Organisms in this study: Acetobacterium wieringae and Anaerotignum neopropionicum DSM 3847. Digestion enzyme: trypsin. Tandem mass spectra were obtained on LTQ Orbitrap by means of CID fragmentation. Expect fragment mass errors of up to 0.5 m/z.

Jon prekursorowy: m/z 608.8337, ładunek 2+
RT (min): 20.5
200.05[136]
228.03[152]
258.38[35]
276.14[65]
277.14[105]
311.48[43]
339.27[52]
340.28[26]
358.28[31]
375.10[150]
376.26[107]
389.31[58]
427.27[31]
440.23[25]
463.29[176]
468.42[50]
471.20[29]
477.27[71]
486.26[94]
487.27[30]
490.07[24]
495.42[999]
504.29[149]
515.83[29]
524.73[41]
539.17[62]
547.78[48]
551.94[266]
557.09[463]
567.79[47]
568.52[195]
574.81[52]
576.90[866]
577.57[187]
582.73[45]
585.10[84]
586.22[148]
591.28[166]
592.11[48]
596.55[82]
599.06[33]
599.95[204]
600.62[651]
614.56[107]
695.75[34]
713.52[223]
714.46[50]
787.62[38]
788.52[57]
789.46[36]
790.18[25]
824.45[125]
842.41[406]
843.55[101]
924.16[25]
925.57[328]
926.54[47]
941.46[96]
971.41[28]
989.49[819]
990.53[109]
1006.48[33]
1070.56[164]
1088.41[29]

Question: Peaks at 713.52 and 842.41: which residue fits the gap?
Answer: Peak-to-peak difference 128.89; matches glutamate (E), residue mass 129.04.

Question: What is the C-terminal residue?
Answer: Lysine, written K.

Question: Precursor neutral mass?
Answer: M = (m/z − 1.00728) × 2 = 1215.653 Da.

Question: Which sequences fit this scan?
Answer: NIM[+15.9949]EVPKLEK (confidence 0.99)

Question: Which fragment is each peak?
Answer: 200.05 = a_2; 228.03 = b_2; 276.14 = y_2; 358.28 = b_3-NH3; 375.10 = b_3; 389.31 = y_3; 486.26 = b_4-H2O; 495.42 = y_8++; 504.29 = b_4; 551.94 = y_9++; 586.22 = b_5-NH3; 599.95 = parent-H2O++; 600.62 = parent-NH3++; 614.56 = y_5; 713.52 = y_6; 714.46 = y_6 13C; 824.45 = y_7-H2O; 842.41 = y_7; 843.55 = y_7 13C; 941.46 = b_8; 971.41 = y_8-H2O; 989.49 = y_8; 990.53 = y_8 13C; 1070.56 = b_9

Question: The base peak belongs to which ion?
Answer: The peak at m/z 495.42 is the ion y_8++, which here means the last 8 residues (MEVPKLEK), charge 2+.